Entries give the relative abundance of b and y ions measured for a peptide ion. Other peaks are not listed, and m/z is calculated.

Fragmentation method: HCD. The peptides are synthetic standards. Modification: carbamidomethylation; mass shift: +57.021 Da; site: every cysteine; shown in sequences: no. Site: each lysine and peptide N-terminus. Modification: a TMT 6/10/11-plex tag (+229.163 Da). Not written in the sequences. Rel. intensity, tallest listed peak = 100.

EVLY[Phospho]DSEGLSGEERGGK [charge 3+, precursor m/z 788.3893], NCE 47
323.714   8 "y4²⁺"
359.213   100 "b1"
376.276   14 "y1"
388.235   10 "y5²⁺"
433.297   12 "y2"
452.756   1 "y6²⁺"
458.281   53 "b2"
481.267   3 "y7²⁺"
490.319   35 "y3"
524.783   3 "y8²⁺"
571.365   33 "b3"
609.836   6 "y10²⁺"
646.420   3 "y4"
717.873   5 "y12²⁺"
775.462   3 "y5"
814.395   6 "b4"
929.422   13 "b5"
961.526   1 "y7"
1016.454   2 "b6"
1048.558   3 "y8"
1202.518   3 "b8"
1218.664   4 "y10"
1434.739   2 "y12"

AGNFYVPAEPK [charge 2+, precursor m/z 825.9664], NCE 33
301.207   10 "b1"
358.229   6 "b2"
376.276   7 "y1"
472.272   15 "b3"
473.328   100 "y2"
602.371   9 "y3"
619.340   22 "b4"
673.408   4 "y4"
770.461   82 "y5"
782.403   49 "b5"
869.529   11 "y6"
881.472   55 "b6"
1032.593   4 "y7"
1049.562   5 "b8"
1178.604   15 "b9"
1293.704   1 "y9"
1350.725   1 "y10"

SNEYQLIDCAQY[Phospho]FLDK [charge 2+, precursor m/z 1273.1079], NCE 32
317.202   10 "b1"
376.276   100 "y1"
431.245   11 "b2"
491.303   12 "y2"
560.288   30 "b3"
604.387   14 "y3"
723.351   24 "b4"
751.455   13 "y4"
851.410   42 "b5"
964.494   36 "b6"
994.485   8 "y5"
1077.578   36 "b7"
1192.605   42 "b8"
1193.581   22 "y7"
1352.635   8 "b9"
1353.611   22 "y8"
1423.672   6 "b10"
1468.638   21 "y9"
1581.722   10 "y10"
1694.806   12 "y11"

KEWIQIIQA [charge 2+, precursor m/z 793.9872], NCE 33
218.114   9 "y2"
331.198   5 "y3"
508.321   11 "b4²⁺"
572.340   93 "y5"
587.428   2 "b1"
628.892   100 "b6²⁺"
685.424   56 "y6"
716.471   2 "b2"
749.463   24 "b8²⁺"
902.550   2 "b3"
1015.634   4 "b4"
1143.693   6 "b5"
1256.777   6 "b6"
1369.861   4 "b7"

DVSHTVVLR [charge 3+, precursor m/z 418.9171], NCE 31
175.119   26 "y1"
288.203   7 "y2"
334.682   19 "b4²⁺"
345.197   28 "b1"
362.727   3 "y6²⁺"
385.206   15 "b5²⁺"
387.271   34 "y3"
406.243   2 "y7²⁺"
434.740   1 "b6²⁺"
444.266   34 "b2"
484.274   2 "b7²⁺"
486.340   51 "y4"
531.298   100 "b3"
540.816   1 "b8²⁺"
587.388   75 "y5"
668.357   6 "b4"
724.446   6 "y6"
769.404   1 "b5"
811.478   3 "y7"

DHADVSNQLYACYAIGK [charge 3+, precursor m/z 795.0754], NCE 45
241.632   9 "b2²⁺"
277.150   13 "b3²⁺"
334.664   100 "b4²⁺"
345.197   86 "b1"
376.276   55 "y1"
384.198   14 "b5²⁺"
427.714   10 "b6²⁺"
433.297   38 "y2"
482.256   27 "b2"
484.735   17 "b7²⁺"
546.381   18 "y3"
548.765   14 "b8²⁺"
553.293   17 "b3"
617.418   11 "y4"
668.320   56 "b4"
767.389   15 "b5"
780.482   4 "y5"
854.421   7 "b6"
968.464   8 "b7"
1096.522   4 "b8"

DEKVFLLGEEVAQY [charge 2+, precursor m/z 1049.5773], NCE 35
182.081   2 "y1"
310.140   4 "y2"
345.197   6 "b1"
381.177   1 "y3"
474.240   3 "b2"
652.405   32 "b7²⁺"
680.916   15 "b8²⁺"
745.437   46 "b9²⁺"
809.958   100 "b10²⁺"
831.498   4 "b3"
859.492   37 "b11²⁺"
895.011   21 "b12²⁺"
930.566   7 "b4"
959.040   7 "b13²⁺"
1077.635   8 "b5"
1190.719   8 "b6"
1303.803   6 "b7"
1360.824   2 "b8"
1489.867   3 "b9"
1618.909   4 "b10"
1717.978   2 "b11"
1789.015   1 "b12"

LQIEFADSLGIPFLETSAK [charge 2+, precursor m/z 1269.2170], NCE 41
343.254   65 "b1"
376.276   32 "y1"
447.313   16 "y2"
471.313   100 "b2"
534.345   19 "y3"
584.397   30 "b3"
635.393   21 "y4"
713.440   54 "b4"
746.435   4 "y12²⁺"
764.435   11 "y5"
860.508   26 "b5"
877.519   7 "y6"
931.545   12 "b6"
1024.588   3 "y7"
1046.572   36 "b7"
1121.640   27 "y8"
1133.604   19 "b8"
1234.724   2 "y9"
1246.688   6 "b9"
1291.746   2 "y10"
1303.710   20 "b10"
1416.794   3 "b11"

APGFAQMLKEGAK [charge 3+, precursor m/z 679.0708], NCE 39
301.207   100 "b1"
376.276   23 "y1"
447.313   7 "y2"
455.282   7 "b3"
495.821   13 "y5²⁺"
504.334   37 "y3"
552.363   13 "y6²⁺"
602.350   13 "b4"
617.883   13 "y7²⁺"
633.377   27 "y4"
673.387   17 "b5"
681.913   10 "y8²⁺"
701.918   13 "b9²⁺"
717.431   10 "y9²⁺"
766.439   10 "b10²⁺"
790.965   10 "y10²⁺"
794.950   3 "b11²⁺"
801.446   10 "b6"
819.476   10 "y11²⁺"
830.468   3 "b12²⁺"
868.003   90 "y12²⁺"
990.635   7 "y5"
1103.719   3 "y6"

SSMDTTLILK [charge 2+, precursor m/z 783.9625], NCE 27
317.202   21 "b1"
376.276   72 "y1"
404.234   13 "b2"
489.360   60 "y2"
535.275   16 "b3"
602.444   31 "y3"
650.302   100 "b4"
715.528   16 "y4"
751.349   14 "b5"
816.576   13 "y5"
852.397   20 "b6"
917.623   72 "y6"
965.481   27 "b7"
1032.650   10 "y7"
1078.565   42 "b8"
1163.691   8 "y8"
1191.649   29 "b9"
1250.723   11 "y9"

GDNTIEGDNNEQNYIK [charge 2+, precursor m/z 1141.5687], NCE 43
287.192   18 "b1"
376.276   100 "y1"
402.219   98 "b2"
489.360   34 "y2"
516.262   55 "b3"
617.309   82 "b4"
652.423   23 "y3"
730.393   42 "b5"
766.466   13 "y4"
859.436   37 "b6"
894.525   5 "y5"
916.457   10 "b7"
1023.567   4 "y6"
1031.484   25 "b8"
1145.527   6 "b9"
1259.570   6 "b10"
1388.613   5 "b11"

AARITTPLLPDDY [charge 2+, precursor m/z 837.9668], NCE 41
182.081   36 "y1"
297.108   23 "y2"
301.207   38 "b1"
372.244   21 "b2"
412.135   9 "y3"
422.266   22 "b6²⁺"
470.793   39 "b7²⁺"
509.188   47 "y4"
527.335   100 "b8²⁺"
528.346   28 "b3"
583.877   21 "b9²⁺"
622.272   5 "y5"
689.916   9 "b11²⁺"
742.477   8 "b5"
747.430   4 "b12²⁺"
843.525   14 "b6"
940.578   12 "b7"
1053.662   55 "b8"
1166.746   12 "b9"